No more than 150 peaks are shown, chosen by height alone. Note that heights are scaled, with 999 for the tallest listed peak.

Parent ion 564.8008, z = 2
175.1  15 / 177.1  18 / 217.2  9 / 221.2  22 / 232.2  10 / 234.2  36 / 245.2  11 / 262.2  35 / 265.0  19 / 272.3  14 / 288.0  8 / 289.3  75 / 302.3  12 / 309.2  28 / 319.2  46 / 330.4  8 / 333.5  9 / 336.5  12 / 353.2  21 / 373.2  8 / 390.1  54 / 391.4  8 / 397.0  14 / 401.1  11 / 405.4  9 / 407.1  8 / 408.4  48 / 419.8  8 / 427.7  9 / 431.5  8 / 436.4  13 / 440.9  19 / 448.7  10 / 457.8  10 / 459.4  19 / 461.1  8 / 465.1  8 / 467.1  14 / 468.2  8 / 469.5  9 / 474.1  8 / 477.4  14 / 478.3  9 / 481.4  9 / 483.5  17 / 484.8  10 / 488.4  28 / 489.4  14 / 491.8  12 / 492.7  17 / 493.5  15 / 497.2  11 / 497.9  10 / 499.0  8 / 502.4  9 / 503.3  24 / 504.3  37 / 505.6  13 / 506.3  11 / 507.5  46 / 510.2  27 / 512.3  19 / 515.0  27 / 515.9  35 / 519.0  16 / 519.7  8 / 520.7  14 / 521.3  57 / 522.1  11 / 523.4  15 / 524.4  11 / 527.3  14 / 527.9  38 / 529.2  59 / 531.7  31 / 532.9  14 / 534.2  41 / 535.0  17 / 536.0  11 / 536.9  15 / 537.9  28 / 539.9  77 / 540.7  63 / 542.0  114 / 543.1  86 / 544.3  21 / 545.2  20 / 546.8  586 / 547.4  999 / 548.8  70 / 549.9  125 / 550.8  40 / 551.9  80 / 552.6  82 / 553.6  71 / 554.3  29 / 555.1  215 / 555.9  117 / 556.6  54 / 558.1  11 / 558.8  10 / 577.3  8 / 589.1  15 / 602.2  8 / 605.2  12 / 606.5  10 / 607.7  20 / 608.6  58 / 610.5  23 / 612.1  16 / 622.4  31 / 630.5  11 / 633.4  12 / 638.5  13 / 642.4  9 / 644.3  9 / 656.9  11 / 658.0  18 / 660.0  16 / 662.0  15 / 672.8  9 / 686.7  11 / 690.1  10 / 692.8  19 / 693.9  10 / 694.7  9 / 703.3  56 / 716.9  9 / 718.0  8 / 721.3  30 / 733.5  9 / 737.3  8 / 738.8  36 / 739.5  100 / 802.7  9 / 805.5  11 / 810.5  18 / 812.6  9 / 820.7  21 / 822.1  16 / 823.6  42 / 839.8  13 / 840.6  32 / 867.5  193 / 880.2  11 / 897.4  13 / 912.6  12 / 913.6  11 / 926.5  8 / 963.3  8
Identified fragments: 408.4 is y4, 507.5 is y5, 608.6 is y6, 739.5 is y7, 867.5 is y9, 262.2 is b2, 319.2 is b3, 521.3 is b5, 622.4 is b6, 221.2 is y2-17, 503.3 is b5-18, 504.3 is b5-17, 703.3 is b7-18, 234.2 is a2, 555.9 is parent-18(2+), 522.1 is b5 isotope
Candidate: NFGAMTVLGGR[Label:13C(6)]
Confidence: confident
Mods: a heavy SILAC label on R11
Matched intensity: 17%
Bonds covered: 6 of 10
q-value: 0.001
Stretches of unproven order: N1-F2, L8-R11

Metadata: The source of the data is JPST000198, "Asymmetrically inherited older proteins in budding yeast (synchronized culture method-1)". The sample was sourced from Saccharomyces cerevisiae. Conditions of this sample: material: daughter cells; treatment: alpha-factor synchronization; time: one cell cycle after G1 release; fraction: fraction 18. The protein sample was treated with trypsin for digestion. The spectra were recorded on LTQ Orbitrap. Fragment m/z values are accurate only to about 0.5.